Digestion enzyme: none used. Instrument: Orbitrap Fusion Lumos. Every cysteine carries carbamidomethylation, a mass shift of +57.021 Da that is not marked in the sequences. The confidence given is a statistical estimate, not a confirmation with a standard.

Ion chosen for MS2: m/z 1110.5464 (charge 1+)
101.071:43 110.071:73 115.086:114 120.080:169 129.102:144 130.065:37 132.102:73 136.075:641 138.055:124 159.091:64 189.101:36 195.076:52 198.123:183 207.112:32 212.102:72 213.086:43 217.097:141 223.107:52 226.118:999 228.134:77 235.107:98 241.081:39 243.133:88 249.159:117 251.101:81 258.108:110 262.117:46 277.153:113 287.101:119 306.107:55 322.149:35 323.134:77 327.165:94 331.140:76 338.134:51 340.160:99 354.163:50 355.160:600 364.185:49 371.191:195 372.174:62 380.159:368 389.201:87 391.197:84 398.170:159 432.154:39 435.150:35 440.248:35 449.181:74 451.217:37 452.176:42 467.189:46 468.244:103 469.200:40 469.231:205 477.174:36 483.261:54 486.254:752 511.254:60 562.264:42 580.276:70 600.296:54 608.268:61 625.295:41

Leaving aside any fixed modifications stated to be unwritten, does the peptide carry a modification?
No.

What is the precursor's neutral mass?
It comes to 1109.539 Da, via (m/z − 1.00728) × 1.

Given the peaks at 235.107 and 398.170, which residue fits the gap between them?
With a residue mass of 163.063, tyrosine (Y) matches the gap of 163.063.

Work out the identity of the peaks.
mz,ion
101.071,Q immonium
120.080,F immonium
132.102,y1
136.075,Y immonium
207.112,a2
235.107,b2
243.133,y2-H2O
340.160,int NPQ
355.160,int PQE
364.185,int SYL
371.191,y3-H2O
389.201,y3
391.197,int YLN
398.170,b3
468.244,y4-H2O
469.200,int NPQE
469.231,y4-NH3
483.261,a4
486.254,y4
511.254,b4
600.296,y5
608.268,b5-NH3
625.295,b5

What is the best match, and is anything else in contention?
FSYLNPQEL
ID confidence: 0.99

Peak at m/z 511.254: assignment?
At m/z 511.254: b4, corresponding to the first 4 residues (FSYL), charge 1+.